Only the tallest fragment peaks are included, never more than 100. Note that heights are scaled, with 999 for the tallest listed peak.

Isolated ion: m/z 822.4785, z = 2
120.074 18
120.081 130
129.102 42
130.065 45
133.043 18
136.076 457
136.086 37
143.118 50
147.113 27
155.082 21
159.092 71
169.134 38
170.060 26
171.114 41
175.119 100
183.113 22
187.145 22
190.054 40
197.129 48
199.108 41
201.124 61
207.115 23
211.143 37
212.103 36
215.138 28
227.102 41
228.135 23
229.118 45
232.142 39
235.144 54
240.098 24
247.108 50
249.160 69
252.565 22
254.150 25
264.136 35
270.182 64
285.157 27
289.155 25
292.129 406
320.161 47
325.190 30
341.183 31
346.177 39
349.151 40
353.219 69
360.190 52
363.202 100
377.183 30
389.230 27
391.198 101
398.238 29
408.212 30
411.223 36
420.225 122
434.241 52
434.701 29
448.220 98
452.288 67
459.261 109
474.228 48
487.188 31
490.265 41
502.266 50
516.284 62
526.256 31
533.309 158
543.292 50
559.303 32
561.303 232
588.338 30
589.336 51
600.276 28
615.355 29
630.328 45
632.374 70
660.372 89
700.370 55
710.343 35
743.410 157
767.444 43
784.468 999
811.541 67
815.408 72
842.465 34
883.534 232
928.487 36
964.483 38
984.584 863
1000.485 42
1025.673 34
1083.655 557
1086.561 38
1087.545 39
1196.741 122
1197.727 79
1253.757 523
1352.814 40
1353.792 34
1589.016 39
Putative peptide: AGYVGLVTVPVATLAGR (prob. 99%)
Formula: C75H126N20O21
Bond coverage: 9 of 16
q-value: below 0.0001
Protein match: Ras/Rap GTPase-activating protein SynGAP (Syngap1, F6SEU4)
Residues: 340-356
Residues whose order the peaks leave open: A1-Y3, P10-A15
Marked peaks:
- y(1) +R, 175.12
- y(2) +G, 232.14
- y(8), 784.47
- y(9) +V, 883.53
- y(10) +T, 984.58
- y(11) +V, 1083.66
- y(12) +L, 1196.74
- y(13) +G, 1253.76
- b(3) +AGY, 292.13
- b(4) +V, 391.20
- b(5) +G, 448.22
- b(6) +L, 561.30
- b(7) +V, 660.37
- y(8)-NH3, 767.44
- b(6)-H2O, 543.29
- b(8)-H2O, 743.41
- a(3), 264.14
- a(4), 363.20
- a(5), 420.23
- a(6), 533.31
- a(7), 632.37
- internal-GL-CO, 143.12
- internal-VP-CO, 169.13
- internal-GL, 171.11
- internal-VT-H2O, 183.11
- internal-TL-CO, 187.15
- internal-VP, 197.13
- internal-VT, 201.12
- internal-TL, 215.14
- internal-VGL, 270.18
- internal-GYV, 320.16
- internal-GYVG, 377.18
- imm. Y, 136.08

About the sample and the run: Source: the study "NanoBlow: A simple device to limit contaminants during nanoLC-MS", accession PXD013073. The sample under study is from Mus musculus. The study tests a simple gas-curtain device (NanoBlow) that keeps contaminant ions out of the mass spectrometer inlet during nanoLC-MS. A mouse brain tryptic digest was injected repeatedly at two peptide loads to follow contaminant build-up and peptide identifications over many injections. Experimental condition: material: brain tryptic digest; dose: 100 ng peptide injected. Cleavage enzyme: trypsin. Fragmentation: HCD; instrument: Q Exactive.